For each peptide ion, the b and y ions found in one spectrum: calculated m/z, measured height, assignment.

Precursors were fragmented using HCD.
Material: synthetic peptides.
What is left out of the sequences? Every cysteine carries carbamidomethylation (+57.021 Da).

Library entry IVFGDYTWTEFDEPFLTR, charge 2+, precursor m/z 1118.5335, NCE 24
175.119[0.201] <y(1)>, 213.160[0.710] <b(2)>, 276.167[0.355] <y(2)>, 360.228[0.134] <b(3)>, 389.251[0.233] <y(3)>,
417.250[0.141] <b(4)>, 532.277[0.299] <b(5)>, 633.372[1.000] <y(5)>, 695.340[0.261] <b(6)>, 762.414[0.491] <y(6)>,
796.388[0.298] <b(7)>, 877.441[0.401] <y(7)>, 982.467[0.156] <b(8)>, 1012.457[0.115] <y(16) 2+>, 1024.510[0.636] <y(8)>,
1083.515[0.098] <b(9)>, 1153.552[0.568] <y(9)>, 1212.557[0.067] <b(10)>, 1254.600[0.825] <y(10)>, 1440.679[0.558] <y(11)>,
1541.727[0.437] <y(12)>

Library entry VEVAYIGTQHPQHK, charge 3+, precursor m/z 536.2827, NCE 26
147.113[0.051] <y(1)>, 229.118[0.654] <b(2)>, 284.172[0.027] <y(2)>, 328.187[0.117] <b(3)>, 399.224[0.030] <b(4)>,
438.228[0.012] <y(7) 2+>, 466.738[0.133] <y(8) 2+>, 509.283[0.109] <y(4)>, 523.281[0.188] <y(9) 2+>, 562.287[0.015] <b(5)>,
604.812[0.320] <y(10) 2+>, 640.331[0.546] <y(11) 2+>, 646.342[0.048] <y(5)>, 689.865[1.000] <y(12) 2+>, 754.386[0.207] <y(13) 2+>,
875.448[0.019] <y(7)>, 932.470[0.092] <y(8)>, 1045.554[0.029] <y(9)>

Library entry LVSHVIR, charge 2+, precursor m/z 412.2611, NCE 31
175.119[0.142] <y(1)>, 213.160[0.109] <b(2)>, 262.669[0.237] <y(4) 2+>, 288.203[0.070] <y(2)>, 306.185[0.408] <y(5) 2+>,
355.719[0.132] <y(6) 2+>, 387.271[0.214] <y(3)>, 437.251[0.049] <b(4)>, 524.330[0.159] <y(4)>, 611.362[1.000] <y(5)>

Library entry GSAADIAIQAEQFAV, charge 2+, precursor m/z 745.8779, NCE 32
118.086[0.243] <y(1)>, 189.123[0.265] <y(2)>, 216.098[0.065] <b(3)>, 287.135[0.064] <b(4)>, 336.192[0.045] <y(3)>,
402.162[0.145] <b(5)>, 464.250[0.041] <y(4)>, 515.246[0.238] <b(6)>, 586.283[0.250] <b(7)>, 593.293[0.097] <y(5)>,
699.367[0.134] <b(8)>, 792.389[0.026] <y(7)>, 827.426[0.046] <b(9)>, 898.463[0.055] <b(10)>, 1027.505[0.063] <b(11)>,
1155.564[0.097] <b(12)>, 1204.621[1.000] <y(11)>

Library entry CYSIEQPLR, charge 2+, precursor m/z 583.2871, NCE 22
175.119[0.064] <y(1)>, 288.203[0.007] <y(2)>, 324.101[0.430] <b(2)>, 385.256[0.302] <y(3)>, 411.133[0.213] <b(3)>,
421.740[0.010] <y(7) 2+>, 503.272[0.013] <y(8) 2+>, 513.314[0.190] <y(4)>, 524.217[0.036] <b(4)>, 642.357[0.450] <y(5)>,
653.260[0.067] <b(5)>, 755.441[0.231] <y(6)>, 781.319[0.072] <b(6)>, 842.473[1.000] <y(7)>, 991.455[0.013] <b(8)>,
1005.536[0.051] <y(8)>

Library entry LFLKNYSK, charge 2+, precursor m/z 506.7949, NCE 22
147.113[0.118] <y(1)>, 234.145[0.064] <y(2)>, 261.160[0.542] <b(2)>, 374.244[0.080] <b(3)>, 376.719[0.219] <y(6) 2+>,
397.208[0.033] <y(3)>, 450.253[0.469] <y(7) 2+>, 502.339[0.021] <b(4)>, 511.251[0.166] <y(4)>, 616.382[0.025] <b(5)>,
639.346[0.306] <y(5)>, 752.430[1.000] <y(6)>, 779.445[0.063] <b(6)>, 866.477[0.110] <b(7)>, 899.499[0.129] <y(7)>

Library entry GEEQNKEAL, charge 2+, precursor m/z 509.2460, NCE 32
132.102[1.000] <y(1)>, 187.071[0.742] <b(2)>, 203.139[0.327] <y(2)>, 316.114[0.067] <b(3)>, 460.277[0.081] <y(4)>,
574.320[0.249] <y(5)>, 702.378[0.246] <y(6)>, 815.353[0.245] <b(7)>, 831.421[0.177] <y(7)>, 886.390[0.338] <b(8)>

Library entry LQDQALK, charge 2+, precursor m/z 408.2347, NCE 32
147.113[0.521] <y(1)>, 242.150[0.239] <b(2)>, 260.197[0.320] <y(2)>, 331.234[0.274] <y(3)>, 459.293[0.171] <y(4)>,
574.320[1.000] <y(5)>, 702.378[0.671] <y(6)>

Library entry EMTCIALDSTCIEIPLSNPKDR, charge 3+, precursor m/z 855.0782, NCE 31
175.119[0.118] <y(1)>, 261.090[0.066] <b(2)>, 362.138[0.028] <b(3)>, 463.756[0.227] <y(8) 2+>, 515.294[0.131] <y(4)>,
520.298[0.030] <y(9) 2+>, 522.169[0.020] <b(4)>, 629.337[0.057] <y(5)>, 635.253[0.019] <b(5)>, 716.369[0.080] <y(6)>,
721.377[0.048] <y(12) 2+>, 771.901[0.019] <y(13) 2+>, 815.417[0.077] <y(14) 2+>, 819.374[0.056] <b(7)>, 829.453[0.027] <y(7)>,
872.930[0.115] <y(15) 2+>, 926.505[1.000] <y(8)>, 929.472[0.117] <y(16) 2+>, 964.991[0.298] <y(17) 2+>, 1021.533[0.087] <y(18) 2+>,
1039.589[0.144] <y(9)>, 1101.548[0.053] <y(19) 2+>, 1152.072[0.063] <y(20) 2+>, 1168.632[0.202] <y(10)>, 1281.716[0.070] <y(11)>,
1441.747[0.031] <y(12)>

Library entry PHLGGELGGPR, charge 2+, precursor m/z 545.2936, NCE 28
175.119[0.009] <y(1)>, 235.119[0.947] <b(2)>, 272.172[0.008] <y(2)>, 348.203[0.143] <b(3)>, 386.215[0.009] <y(4)>,
405.224[0.010] <b(4)>, 409.711[0.016] <b(9) 2+>, 496.767[0.760] <y(10) 2+>, 499.299[0.054] <y(5)>, 591.289[0.028] <b(6)>,
685.363[0.058] <y(7)>, 704.373[0.011] <b(7)>, 742.384[0.625] <y(8)>, 818.416[0.014] <b(9)>, 855.468[1.000] <y(9)>,
992.527[0.047] <y(10)>